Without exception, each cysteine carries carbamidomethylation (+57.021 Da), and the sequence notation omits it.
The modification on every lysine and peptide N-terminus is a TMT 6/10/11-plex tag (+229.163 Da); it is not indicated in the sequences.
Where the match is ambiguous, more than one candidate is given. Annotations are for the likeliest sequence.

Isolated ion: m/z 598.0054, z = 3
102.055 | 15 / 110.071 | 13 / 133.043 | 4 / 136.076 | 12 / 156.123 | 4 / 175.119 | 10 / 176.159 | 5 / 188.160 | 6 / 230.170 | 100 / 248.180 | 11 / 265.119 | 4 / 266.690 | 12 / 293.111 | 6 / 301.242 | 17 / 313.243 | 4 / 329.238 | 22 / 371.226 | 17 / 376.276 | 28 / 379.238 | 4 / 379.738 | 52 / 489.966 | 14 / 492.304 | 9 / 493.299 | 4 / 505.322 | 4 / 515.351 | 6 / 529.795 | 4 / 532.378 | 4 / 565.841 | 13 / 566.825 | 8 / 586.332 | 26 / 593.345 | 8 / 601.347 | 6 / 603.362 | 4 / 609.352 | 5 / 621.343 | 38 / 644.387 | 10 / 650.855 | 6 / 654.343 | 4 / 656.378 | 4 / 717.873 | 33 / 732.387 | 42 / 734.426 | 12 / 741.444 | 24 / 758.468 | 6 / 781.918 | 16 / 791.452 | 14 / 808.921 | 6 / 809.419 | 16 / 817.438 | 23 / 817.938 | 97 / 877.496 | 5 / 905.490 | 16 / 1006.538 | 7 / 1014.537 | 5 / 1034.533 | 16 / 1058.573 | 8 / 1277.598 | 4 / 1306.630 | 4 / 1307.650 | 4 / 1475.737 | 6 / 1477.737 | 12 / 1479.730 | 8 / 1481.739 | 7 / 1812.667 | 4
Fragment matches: imm(E) 102.055, imm(Y) 136.076, tag ion 230.170, internal YE-CO 265.119, y2++ 266.690, internal YE 293.111, a1 301.242, b1 329.238, y4-NH3++ 371.226, y1 376.276, y4++ 379.738, b2 492.304, y2-NH3 515.351, y7++ 529.795, y2 532.378, y8++ 586.332, a3 593.345, b3 621.343, y3-NH3 644.387, y9++ 650.855, y10++ 732.387, b4 734.426, y4-NH3 741.444, y4 758.468, b5 791.452, a6 877.496, b6 905.490, a7 1006.538, b7 1034.533, y7 1058.573
Sequences that fit:
1. VYELGNEPERK (confidence 99%)
PTMs: only the fixed ones
Molecular formula: C74[13C]8H132N18[15N]2O24
Precursor mass error: +0.6 ppm
Bonds covered: 9 of 10
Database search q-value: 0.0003
Species: Gallus gallus
Stretches of unproven order: P8-E9

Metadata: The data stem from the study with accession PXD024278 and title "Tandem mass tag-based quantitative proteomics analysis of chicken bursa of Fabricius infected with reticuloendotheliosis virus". Species sampled: Gallus gallus. Conditions of this sample: strain: specific-pathogen-free chicken; material: bursa of Fabricius; fraction: 8. Digestion protease: trypsin. Setup: Q Exactive Plus, HCD.